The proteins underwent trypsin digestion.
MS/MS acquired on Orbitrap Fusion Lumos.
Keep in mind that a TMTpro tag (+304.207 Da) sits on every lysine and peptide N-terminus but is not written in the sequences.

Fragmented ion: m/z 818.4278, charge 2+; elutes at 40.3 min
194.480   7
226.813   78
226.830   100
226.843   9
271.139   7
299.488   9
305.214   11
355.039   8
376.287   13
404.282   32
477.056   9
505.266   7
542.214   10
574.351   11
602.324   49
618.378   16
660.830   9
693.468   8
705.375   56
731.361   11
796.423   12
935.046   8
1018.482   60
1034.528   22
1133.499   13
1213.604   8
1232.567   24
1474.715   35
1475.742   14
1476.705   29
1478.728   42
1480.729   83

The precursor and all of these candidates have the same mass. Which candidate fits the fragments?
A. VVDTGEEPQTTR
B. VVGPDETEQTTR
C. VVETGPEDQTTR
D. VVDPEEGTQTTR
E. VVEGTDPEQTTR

(A)
Count of matched b and y ions: 9 for A, 4 for B, 4 for C, 6 for D and 5 for E.

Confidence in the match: confident
Assigned peaks: whole tag = 305.214, a1 = 376.287, b1 = 404.282, y4 = 505.266, y5 = 602.324, b3 = 618.378, y6 = 731.361, y9 = 1018.482, b7 = 1034.528, y10 = 1133.499, y11 = 1232.567